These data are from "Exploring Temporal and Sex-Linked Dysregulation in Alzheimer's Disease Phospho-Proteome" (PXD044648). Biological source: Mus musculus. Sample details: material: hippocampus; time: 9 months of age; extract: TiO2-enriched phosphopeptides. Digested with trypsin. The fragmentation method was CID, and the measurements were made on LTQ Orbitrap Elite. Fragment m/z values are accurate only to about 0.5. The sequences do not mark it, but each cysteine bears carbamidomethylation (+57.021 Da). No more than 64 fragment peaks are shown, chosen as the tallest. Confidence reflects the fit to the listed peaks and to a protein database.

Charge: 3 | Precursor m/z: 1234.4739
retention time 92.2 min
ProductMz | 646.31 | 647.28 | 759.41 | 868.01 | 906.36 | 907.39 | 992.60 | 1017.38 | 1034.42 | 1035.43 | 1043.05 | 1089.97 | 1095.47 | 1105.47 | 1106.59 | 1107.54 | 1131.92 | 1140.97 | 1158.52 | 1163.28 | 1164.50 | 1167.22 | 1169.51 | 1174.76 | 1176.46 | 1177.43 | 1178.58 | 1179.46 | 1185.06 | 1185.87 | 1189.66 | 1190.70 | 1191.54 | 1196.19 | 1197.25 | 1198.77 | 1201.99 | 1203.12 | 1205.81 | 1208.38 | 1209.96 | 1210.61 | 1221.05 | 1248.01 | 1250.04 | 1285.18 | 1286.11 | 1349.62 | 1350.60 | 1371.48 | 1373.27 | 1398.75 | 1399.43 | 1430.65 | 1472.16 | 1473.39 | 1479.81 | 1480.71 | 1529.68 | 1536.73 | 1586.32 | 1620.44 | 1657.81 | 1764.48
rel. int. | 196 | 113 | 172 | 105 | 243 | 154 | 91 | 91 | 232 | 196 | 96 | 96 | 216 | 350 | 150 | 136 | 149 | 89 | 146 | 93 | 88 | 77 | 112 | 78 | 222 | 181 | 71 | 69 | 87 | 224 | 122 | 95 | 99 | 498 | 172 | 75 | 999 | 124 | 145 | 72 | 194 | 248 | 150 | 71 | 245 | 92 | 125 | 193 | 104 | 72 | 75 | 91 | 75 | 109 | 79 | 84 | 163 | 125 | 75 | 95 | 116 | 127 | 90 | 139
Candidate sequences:
- VREDDEDS(+79.97)DDDGS(+79.97)DEEIDESLAAQFLNSGNVR, probability 55%
- VREDDEDS(+79.97)DDDGSDEEIDES(+79.97)LAAQFLNSGNVR, probability 20%
- VREDDEDSDDDGS(+79.97)DEEIDES(+79.97)LAAQFLNSGNVR, probability 10%
Positional isomers that this scan does not fully resolve.
Observed mass: 3700.400 Da
Matched peaks (best match):
646.31: y6
759.41: y7
906.36: y8
907.39: y8 13C
1017.38: y9-NH3
1034.42: y9
1089.97: b18-H2O++
1105.47: y10
1106.59: y10 13C
1158.52: y11-H2O
1163.28: b19++
1174.76: y22-H3PO4++
1176.46: y11
1177.43: y11 13C
1201.99: precursor-H3PO4+++
1250.04: b22-H3PO4++
1349.62: b24-H3PO4++
1371.48: b11
1373.27: y25-H3PO4++
1430.65: y26-H3PO4++
1472.16: b25++
1479.81: y26++ or b26-H3PO4++
1536.73: b27-H3PO4++
1657.81: b29++